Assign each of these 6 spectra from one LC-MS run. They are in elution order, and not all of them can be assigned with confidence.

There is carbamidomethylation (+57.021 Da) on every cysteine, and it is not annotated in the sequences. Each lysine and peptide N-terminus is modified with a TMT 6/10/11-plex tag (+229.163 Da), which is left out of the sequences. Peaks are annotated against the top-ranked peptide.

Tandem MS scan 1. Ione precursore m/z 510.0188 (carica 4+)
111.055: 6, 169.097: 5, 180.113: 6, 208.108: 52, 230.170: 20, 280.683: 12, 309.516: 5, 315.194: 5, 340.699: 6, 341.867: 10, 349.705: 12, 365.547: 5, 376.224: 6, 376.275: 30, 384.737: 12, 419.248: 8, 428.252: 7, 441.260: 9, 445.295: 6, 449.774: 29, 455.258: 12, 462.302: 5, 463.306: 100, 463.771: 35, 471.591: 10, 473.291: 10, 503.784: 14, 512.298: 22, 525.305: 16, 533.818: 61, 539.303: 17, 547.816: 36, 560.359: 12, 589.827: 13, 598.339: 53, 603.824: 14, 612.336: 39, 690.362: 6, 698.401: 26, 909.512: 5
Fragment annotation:
y1: 376.275
y2: 463.306
y3: 560.359
y3++: 280.683
b4++: 384.737
b5++: 428.252
b6++: 463.771
b6+++: 309.516
b7++: 512.298
b7+++: 341.867
b8++: 547.816
b8+++: 365.547
b9++: 612.336
y2-H2O: 445.295
y4-H3PO4++: 315.194
b4-NH3++: 376.224
b5-H2O++: 419.248
b6-NH3: 909.512
b6-NH3++: 455.258
b7-NH3++: 503.784
b8-NH3++: 539.303
b9-NH3++: 603.824
b11-H3PO4++: 690.362
internal AP: 169.097
intact tag: 230.170
Rank 1: RRPESAPAESS[+79.9663]PSK
Estimated probability: 0.90
Could also be: RRPESAPAES[+79.9663]SPSK [0.10]
Localization is not certain.
Theoretical neutral mass: 2036.0458 Da

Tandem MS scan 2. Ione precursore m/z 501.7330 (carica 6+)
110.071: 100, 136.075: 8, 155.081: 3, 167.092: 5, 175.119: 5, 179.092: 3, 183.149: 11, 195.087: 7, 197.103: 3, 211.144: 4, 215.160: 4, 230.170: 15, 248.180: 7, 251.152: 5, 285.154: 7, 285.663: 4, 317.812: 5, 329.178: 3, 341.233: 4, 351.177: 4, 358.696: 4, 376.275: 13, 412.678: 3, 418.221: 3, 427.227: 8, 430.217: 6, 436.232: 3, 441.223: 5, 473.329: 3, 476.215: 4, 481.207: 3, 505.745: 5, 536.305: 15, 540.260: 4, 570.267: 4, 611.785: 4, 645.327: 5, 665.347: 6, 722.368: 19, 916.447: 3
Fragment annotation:
y1: 376.275
y2: 536.305
y3: 665.347
y4: 722.368
y5++: 430.217
y6: 916.447
y7++: 540.260
y9++: 645.327
b2++: 251.152
b3-H3PO4++: 285.663
b4-H3PO4++: 329.178
b5-H2O++: 412.678
b6-H3PO4++: 441.223
b6-H2O++: 481.207
b7-H3PO4++: 505.745
b8-H3PO4++: 570.267
internal PG: 155.081
internal GH-CO: 167.092
internal PL-CO: 183.149
internal GH: 195.087
internal PL: 211.144
imm. H: 110.071
imm. Y: 136.075
intact tag: 230.170
Rank 1: RDS[+79.9663]SSHEETPGSHPLYGHGECK
Estimated probability: 0.75
Could also be: RDSS[+79.9663]SHEETPGSHPLYGHGECK [0.20]
Localization is not certain.

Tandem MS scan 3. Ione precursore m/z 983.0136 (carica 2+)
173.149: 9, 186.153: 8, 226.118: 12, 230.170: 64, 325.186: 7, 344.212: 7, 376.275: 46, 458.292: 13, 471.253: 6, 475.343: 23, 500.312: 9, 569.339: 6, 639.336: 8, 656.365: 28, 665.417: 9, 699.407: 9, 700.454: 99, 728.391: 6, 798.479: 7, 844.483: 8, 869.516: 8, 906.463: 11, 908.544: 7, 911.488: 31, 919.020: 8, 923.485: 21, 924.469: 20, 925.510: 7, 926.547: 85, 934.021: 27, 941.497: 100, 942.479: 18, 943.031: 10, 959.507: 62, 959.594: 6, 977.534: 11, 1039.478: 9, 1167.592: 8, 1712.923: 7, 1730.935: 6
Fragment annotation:
y1: 376.275
y2: 475.343
y4: 700.454
y6: 926.547
b1: 344.212
b2: 500.312
b7: 1039.478
y6-H2O: 908.544
b3-H3PO4: 569.339
b4-H3PO4: 656.365
b7-H3PO4: 941.497
b7-H3PO4++: 471.253
b9-H3PO4: 1167.592
precursor-H3PO4++: 934.021
internal PQ: 226.118
internal PQV: 325.186
intact tag: 230.170
Rank 1: NRS[+79.9663]SAVDPEPQVK
Estimated probability: 0.55
Could also be: NRSS[+79.9663]AVDPEPQVK [0.40]
Localization is not certain.

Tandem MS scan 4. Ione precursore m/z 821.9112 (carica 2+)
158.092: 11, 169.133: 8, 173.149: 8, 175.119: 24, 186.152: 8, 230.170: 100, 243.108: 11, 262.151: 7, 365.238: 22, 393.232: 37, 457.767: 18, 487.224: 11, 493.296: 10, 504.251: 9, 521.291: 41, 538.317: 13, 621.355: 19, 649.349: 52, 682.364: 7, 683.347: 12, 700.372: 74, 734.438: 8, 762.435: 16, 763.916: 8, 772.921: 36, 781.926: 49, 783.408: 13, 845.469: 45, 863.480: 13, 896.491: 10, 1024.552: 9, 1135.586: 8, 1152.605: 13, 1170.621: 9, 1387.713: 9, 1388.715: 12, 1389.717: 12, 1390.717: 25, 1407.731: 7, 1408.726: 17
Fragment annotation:
y1: 175.119
y2: 262.151
y4: 504.251
y6: 700.372
b1: 393.232
b2: 521.291
b3: 649.349
b4: 762.435
y1-NH3: 158.092
y4-NH3: 487.224
y6-H2O: 682.364
y6-NH3: 683.347
y7-H3PO4: 783.408
y8-H3PO4: 896.491
y9-H3PO4: 1024.552
y10-H3PO4: 1152.605
b5-H3PO4: 845.469
a1: 365.238
a2: 493.296
a3: 621.355
a4: 734.438
precursor-H3PO4++: 772.921
internal NQ: 243.108
intact tag: 230.170
Rank 1: YQQIT[+79.9663]PVNQSR
Estimated probability: 0.99
Theoretical neutral mass: 1641.8079 Da

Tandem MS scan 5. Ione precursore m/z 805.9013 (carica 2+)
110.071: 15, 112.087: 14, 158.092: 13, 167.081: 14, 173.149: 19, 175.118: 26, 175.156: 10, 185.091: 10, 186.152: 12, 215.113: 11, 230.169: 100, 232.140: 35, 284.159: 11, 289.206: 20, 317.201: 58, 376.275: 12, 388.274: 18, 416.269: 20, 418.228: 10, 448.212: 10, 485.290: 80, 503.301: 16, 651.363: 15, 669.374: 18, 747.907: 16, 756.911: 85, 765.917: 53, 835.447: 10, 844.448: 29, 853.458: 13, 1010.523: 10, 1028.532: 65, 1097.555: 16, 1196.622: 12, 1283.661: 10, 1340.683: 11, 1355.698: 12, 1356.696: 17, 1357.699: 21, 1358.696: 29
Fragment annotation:
y1: 175.118
y2: 232.140
y4: 448.212
y8: 844.448
y10: 1028.532
b1: 317.201
b2: 416.269
y1-NH3: 158.092
y2-NH3: 215.113
y10-H2O: 1010.523
y11-H3PO4: 1097.555
y12-H3PO4: 1196.622
b3-H3PO4: 485.290
b5-H3PO4: 669.374
b7-H3PO4: 853.458
a1: 289.206
a2: 388.274
precursor-H3PO4++: 756.911
internal PS-H2O: 167.081
internal PS: 185.091
internal PSV: 284.159
imm. R-NH3: 112.087
intact tag: 230.169
Rank 1: SVS[+79.9663]PSPSVLSEGR
Estimated probability: 0.70
Could also be: SVSPS[+79.9663]PSVLSEGR [0.25]
Localization is not certain.

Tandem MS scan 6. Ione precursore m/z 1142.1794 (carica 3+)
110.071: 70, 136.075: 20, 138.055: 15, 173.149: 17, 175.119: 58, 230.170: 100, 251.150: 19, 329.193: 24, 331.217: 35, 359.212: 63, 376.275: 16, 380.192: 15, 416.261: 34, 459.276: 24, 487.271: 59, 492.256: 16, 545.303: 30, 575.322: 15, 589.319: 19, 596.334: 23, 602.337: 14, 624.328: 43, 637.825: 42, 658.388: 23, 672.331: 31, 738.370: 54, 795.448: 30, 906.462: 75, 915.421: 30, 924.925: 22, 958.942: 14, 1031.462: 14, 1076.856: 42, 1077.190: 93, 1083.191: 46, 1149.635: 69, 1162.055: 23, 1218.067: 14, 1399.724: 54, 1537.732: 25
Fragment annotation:
y1: 175.119
y3: 416.261
y4: 545.303
y5: 658.388
y6: 795.448
y10: 1149.635
y10++: 575.322
y12: 1399.724
b1: 359.212
b2: 487.271
b3: 624.328
b4: 738.370
y21-H3PO4++: 1162.055
b6-H3PO4: 906.462
b9-H3PO4++: 637.825
a1: 331.217
a2: 459.276
a3: 596.334
internal IH: 251.150
internal HLE: 380.192
internal PSGIH: 492.256
imm. H: 110.071
imm. Y: 136.075
intact tag: 230.170
Rank 1: EQHNVS[+79.9663]PRDS[+79.9663]AEGNDSYPSGIHLELQR
Estimated probability: 0.95
Theoretical neutral mass: 3423.5085 Da

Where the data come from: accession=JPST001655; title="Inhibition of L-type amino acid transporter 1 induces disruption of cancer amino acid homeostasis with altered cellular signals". In terms of species, the sample is from Homo sapiens. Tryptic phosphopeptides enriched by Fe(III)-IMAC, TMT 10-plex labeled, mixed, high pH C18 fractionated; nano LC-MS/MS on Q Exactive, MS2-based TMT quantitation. Experimental condition: material: biliary tract cancer cells; strain: KKU-100; time: 15 min; extract: Fe(III)-IMAC phosphopeptide enrichment. The peptides result from digestion with trypsin. The instrument was Q Exactive.